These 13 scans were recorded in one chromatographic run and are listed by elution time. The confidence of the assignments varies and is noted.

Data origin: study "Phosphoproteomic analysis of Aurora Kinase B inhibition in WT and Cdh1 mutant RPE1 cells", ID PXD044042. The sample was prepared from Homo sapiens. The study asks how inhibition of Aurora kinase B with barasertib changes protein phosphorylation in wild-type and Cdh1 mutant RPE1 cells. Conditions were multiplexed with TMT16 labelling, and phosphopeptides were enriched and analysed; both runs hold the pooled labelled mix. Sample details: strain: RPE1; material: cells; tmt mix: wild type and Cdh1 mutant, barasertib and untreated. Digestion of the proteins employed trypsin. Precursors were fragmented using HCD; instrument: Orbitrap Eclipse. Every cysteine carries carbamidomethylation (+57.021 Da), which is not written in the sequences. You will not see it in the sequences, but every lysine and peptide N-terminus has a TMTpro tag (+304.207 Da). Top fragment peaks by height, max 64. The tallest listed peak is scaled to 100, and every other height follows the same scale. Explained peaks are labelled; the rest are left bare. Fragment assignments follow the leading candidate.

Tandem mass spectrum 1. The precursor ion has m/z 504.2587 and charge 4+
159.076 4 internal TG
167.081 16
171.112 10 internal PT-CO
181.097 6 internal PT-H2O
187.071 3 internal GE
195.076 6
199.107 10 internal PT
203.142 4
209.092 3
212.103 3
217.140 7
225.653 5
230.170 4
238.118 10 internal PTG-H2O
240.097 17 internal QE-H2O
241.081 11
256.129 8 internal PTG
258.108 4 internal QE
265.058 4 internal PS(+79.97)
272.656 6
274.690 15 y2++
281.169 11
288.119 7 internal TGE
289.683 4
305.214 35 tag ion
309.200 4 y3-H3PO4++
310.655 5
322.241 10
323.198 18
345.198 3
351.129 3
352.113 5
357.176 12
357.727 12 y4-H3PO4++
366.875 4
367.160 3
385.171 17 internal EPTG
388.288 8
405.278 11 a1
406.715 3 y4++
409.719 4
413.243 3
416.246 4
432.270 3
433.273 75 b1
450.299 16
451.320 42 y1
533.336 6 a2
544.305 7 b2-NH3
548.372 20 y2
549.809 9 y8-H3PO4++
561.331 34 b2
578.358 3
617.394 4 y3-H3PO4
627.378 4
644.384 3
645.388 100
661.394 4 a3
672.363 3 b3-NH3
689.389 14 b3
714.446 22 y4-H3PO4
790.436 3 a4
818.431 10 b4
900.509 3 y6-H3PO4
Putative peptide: QQQEPTGEPS(+79.97)PK (very high, 99%)
Explained intensity: 60%
Observed mass: 2013.006 Da

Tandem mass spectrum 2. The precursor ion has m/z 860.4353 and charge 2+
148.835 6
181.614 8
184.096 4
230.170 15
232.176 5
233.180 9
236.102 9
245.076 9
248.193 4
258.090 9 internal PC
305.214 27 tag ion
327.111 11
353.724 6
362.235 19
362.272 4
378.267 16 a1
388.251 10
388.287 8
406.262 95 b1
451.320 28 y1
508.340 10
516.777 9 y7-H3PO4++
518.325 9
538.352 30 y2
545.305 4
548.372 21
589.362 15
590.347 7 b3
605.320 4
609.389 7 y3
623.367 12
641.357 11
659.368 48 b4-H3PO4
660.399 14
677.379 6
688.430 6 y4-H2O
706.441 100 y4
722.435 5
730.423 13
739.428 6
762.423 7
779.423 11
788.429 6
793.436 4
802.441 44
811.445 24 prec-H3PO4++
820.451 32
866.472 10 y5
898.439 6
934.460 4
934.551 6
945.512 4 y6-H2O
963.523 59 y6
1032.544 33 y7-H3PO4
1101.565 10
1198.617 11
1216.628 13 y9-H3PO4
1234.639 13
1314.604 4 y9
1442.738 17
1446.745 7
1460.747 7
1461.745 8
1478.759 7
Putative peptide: TPSS(+79.97)PCPASK (very high, 99%)
Explained intensity: 53%
Observed mass: 1718.856 Da

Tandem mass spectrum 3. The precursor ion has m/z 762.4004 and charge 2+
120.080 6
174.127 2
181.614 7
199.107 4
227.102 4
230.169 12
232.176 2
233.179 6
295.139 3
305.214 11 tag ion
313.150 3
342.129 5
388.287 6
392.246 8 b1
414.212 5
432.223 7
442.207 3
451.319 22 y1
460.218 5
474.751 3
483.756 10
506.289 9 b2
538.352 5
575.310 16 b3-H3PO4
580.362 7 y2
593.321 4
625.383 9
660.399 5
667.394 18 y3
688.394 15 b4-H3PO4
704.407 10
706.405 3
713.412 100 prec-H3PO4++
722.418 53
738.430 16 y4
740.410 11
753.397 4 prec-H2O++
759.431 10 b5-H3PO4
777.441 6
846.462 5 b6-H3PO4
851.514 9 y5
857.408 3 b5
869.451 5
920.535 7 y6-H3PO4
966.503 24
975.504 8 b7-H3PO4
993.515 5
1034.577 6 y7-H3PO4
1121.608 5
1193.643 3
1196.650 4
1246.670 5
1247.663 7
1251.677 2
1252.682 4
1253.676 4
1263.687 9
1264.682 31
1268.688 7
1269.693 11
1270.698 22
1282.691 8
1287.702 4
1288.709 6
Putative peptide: SNS(+79.97)LASEK (very high, 99%)
Explained intensity: 43%
Observed mass: 1522.786 Da

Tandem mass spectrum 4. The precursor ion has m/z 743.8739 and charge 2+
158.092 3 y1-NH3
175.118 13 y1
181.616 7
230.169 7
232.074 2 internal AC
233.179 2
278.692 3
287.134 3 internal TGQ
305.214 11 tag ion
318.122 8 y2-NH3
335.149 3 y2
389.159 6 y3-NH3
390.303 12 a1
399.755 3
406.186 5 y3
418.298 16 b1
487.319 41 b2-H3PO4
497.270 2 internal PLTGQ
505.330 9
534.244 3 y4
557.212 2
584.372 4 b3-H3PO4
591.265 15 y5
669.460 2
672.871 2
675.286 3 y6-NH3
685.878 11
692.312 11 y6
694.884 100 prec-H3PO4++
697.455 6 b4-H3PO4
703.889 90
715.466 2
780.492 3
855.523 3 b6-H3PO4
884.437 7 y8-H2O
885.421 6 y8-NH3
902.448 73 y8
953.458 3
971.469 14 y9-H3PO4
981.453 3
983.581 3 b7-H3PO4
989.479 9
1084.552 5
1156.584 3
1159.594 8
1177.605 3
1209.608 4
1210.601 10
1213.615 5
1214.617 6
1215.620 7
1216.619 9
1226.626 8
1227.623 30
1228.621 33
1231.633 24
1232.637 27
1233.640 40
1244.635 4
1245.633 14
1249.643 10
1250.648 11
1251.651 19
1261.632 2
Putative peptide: LS(+79.97)PLTGQACR (very high, 99%)
Explained intensity: 46%
Observed mass: 1485.733 Da

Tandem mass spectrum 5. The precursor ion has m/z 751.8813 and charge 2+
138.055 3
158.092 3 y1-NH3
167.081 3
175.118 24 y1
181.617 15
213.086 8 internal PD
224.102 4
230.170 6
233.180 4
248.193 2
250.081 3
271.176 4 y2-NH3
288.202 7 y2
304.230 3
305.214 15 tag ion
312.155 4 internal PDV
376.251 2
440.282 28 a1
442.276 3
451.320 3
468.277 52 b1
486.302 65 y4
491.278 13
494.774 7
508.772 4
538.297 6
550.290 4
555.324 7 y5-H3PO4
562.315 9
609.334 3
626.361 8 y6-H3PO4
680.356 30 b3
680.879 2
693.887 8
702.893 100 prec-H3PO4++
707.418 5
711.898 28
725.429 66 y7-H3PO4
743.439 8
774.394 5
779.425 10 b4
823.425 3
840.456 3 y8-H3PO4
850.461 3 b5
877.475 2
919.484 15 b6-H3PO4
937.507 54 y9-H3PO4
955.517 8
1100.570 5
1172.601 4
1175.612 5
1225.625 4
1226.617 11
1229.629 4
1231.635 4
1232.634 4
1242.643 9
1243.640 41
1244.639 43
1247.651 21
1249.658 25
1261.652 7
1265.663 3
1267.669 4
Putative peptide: YPDVAS(+79.97)PTLR (very high, 99%)
Explained intensity: 59%
Observed mass: 1501.748 Da

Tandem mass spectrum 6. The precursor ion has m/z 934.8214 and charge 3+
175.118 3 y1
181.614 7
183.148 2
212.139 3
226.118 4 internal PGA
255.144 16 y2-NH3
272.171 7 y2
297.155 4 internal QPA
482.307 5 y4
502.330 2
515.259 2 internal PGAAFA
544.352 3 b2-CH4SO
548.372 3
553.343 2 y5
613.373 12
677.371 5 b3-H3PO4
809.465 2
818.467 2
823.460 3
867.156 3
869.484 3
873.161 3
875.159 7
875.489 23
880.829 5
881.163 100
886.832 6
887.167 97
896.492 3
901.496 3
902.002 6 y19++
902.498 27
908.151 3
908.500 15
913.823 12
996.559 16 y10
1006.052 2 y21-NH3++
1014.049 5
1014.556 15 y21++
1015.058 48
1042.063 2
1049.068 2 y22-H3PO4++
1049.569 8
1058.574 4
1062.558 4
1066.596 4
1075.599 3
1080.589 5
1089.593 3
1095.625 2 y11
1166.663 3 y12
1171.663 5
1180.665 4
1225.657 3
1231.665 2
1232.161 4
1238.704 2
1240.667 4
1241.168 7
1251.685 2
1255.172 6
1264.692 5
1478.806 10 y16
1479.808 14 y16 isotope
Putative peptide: M(+15.99)RS(+79.97)PQPARPGSAAVPGAAFAPIPR (high, 90%)
Explained intensity: 21%
Observed mass: 2801.442 Da

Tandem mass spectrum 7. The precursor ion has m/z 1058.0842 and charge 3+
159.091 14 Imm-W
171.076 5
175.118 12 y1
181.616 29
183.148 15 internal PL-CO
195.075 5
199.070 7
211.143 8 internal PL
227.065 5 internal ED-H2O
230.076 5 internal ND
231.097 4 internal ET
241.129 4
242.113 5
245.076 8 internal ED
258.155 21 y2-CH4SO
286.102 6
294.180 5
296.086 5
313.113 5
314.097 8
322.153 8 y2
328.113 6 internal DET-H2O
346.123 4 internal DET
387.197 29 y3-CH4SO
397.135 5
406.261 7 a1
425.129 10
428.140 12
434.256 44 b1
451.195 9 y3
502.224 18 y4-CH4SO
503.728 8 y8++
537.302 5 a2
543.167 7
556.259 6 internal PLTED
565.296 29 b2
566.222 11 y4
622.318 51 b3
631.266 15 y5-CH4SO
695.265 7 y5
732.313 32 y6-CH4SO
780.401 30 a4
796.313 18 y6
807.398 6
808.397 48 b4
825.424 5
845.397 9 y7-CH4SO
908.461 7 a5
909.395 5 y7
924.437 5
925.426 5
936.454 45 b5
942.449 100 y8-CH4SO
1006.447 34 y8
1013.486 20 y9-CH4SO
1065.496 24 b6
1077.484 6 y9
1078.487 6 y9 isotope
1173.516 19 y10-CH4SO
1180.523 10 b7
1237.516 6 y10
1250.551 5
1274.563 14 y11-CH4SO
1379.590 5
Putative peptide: EMGWQEDS(+79.97)ENDETCAPLTEDEM(+15.99)R (low, 60%) / EMGWQEDSENDET(+79.97)CAPLTEDEM(+15.99)R (low, 40%)
Observed mass: 3171.231 Da

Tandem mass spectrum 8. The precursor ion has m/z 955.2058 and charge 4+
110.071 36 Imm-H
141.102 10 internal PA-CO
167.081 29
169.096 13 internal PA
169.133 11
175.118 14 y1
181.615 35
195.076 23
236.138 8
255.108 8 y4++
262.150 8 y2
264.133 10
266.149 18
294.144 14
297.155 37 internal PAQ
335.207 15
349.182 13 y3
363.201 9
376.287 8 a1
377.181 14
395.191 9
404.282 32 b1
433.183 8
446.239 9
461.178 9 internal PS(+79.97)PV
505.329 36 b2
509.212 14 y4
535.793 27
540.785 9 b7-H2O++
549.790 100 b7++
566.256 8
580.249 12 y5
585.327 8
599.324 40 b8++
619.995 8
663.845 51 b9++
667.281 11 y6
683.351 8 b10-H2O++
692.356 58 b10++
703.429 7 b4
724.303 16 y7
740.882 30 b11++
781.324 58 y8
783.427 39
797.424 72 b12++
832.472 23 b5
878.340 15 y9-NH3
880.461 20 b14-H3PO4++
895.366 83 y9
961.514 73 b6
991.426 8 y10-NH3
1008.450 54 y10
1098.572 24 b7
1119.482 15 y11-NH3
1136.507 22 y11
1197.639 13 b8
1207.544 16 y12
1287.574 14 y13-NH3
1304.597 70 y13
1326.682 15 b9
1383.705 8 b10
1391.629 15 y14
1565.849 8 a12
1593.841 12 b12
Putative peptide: VTPTEEHVEGPLPS(+79.97)PVTNGTSPAQLNGGSACSSR (high, 95%)
Explained intensity: 80%
Observed mass: 3816.794 Da

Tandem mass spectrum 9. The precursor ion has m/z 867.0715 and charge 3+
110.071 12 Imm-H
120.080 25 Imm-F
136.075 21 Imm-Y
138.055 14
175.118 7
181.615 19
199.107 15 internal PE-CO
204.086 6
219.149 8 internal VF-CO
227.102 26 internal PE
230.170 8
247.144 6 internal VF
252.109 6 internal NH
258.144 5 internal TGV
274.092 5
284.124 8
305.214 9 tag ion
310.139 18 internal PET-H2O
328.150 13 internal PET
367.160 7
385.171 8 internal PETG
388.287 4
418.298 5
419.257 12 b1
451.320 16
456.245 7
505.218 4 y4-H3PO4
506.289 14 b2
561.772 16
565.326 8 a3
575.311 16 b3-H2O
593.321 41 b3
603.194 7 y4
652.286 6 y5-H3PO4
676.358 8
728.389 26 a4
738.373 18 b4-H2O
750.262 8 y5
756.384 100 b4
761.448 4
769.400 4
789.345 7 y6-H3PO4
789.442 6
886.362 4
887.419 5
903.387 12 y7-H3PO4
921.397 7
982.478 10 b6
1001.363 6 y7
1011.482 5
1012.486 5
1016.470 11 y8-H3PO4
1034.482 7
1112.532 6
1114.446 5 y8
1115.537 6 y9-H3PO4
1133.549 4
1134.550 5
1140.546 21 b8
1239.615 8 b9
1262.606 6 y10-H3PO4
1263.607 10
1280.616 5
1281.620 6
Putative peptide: NSSYPETGVFVINHFTCRS(+79.97) (high, 90%) / NSSYPETGVFVINHFT(+79.97)CRS (very low, 10%)
Explained intensity: 71%
Observed mass: 2598.193 Da

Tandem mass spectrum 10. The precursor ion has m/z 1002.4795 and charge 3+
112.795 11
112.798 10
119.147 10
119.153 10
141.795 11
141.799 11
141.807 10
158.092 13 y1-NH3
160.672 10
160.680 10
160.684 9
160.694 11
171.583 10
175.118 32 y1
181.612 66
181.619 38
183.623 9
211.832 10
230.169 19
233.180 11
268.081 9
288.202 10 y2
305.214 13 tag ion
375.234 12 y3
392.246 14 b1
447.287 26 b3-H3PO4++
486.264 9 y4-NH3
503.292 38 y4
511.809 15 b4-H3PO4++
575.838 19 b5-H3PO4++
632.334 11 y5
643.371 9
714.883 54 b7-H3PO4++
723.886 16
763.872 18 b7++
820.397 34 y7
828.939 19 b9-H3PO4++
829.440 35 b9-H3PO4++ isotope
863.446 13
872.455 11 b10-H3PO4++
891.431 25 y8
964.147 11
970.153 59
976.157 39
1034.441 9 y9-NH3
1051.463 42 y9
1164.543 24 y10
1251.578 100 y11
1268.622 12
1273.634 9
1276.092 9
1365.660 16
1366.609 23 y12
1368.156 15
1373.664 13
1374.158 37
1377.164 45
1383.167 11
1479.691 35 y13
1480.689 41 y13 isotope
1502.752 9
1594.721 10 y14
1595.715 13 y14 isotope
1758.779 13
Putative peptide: SKS(+79.97)EQYDLDSLCAGMEQSLR (high, 95%)
Explained intensity: 53%
Observed mass: 3004.417 Da

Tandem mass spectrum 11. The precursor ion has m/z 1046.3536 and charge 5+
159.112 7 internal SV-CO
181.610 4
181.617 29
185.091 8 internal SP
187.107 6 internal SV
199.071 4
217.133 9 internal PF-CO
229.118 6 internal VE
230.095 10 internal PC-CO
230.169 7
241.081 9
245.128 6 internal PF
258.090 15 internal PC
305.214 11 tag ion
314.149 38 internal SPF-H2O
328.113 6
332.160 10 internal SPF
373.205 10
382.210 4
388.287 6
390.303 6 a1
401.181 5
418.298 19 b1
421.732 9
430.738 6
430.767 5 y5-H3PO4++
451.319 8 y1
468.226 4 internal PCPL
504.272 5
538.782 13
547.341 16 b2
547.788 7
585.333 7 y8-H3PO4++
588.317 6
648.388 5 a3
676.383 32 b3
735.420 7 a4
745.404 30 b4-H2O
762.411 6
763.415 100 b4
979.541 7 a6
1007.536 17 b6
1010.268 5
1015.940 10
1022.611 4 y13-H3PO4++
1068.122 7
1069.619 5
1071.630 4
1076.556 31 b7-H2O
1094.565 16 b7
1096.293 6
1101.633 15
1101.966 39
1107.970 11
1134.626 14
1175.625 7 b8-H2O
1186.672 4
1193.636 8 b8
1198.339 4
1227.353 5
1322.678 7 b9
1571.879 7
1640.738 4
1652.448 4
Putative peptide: IEESPFSVEESSTTPCPLLTGGRPLPTLEVKPPDRPSS(+79.97)K (low, 55%) / IEESPFSVEESSTTPCPLLTGGRPLPTLEVKPPDRPS(+79.97)SK (very low, 35%) / other (very low, 10%)
Observed mass: 5226.732 Da

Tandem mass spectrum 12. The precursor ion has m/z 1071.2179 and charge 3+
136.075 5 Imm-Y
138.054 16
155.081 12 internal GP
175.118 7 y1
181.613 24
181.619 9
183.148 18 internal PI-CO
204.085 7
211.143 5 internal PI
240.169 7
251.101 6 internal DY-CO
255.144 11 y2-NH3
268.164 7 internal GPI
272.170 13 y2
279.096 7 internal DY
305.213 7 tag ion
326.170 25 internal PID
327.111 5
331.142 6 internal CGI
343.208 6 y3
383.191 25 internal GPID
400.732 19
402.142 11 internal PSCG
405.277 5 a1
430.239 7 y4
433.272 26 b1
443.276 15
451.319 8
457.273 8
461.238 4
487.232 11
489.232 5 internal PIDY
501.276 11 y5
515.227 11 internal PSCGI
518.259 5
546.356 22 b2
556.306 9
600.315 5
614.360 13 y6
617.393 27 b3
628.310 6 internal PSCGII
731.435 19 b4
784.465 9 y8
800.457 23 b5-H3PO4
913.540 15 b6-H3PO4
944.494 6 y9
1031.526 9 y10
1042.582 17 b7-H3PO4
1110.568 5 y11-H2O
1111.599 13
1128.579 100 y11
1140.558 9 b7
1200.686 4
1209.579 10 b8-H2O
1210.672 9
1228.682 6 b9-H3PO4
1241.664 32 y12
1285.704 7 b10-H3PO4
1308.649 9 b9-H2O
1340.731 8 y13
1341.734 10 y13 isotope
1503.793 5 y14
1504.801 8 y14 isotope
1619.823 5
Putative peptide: QLANS(+79.97)LESVGPIDYVLPSCGIIASAPR (very high, 99%)
Explained intensity: 77%
Observed mass: 3210.632 Da

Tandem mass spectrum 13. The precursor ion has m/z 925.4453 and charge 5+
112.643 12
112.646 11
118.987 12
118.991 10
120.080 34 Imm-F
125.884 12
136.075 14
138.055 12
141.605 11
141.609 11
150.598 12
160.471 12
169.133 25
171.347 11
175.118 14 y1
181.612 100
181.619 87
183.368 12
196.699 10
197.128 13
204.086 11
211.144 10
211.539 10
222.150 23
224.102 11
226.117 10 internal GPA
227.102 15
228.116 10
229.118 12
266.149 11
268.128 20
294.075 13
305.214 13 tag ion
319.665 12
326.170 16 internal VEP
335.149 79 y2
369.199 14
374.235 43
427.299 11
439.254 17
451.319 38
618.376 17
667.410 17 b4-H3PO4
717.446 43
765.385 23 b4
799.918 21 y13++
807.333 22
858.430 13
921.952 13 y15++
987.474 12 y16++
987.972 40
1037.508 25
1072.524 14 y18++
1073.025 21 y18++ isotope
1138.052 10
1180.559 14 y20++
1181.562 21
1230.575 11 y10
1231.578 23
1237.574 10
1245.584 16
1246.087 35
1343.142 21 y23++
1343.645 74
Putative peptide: S(+79.97)PPVGSGPASGVEPTSFPVESEAVMEDVLRPLEQALEDCR (high, 90%)
Explained intensity: 25%
Observed mass: 4622.190 Da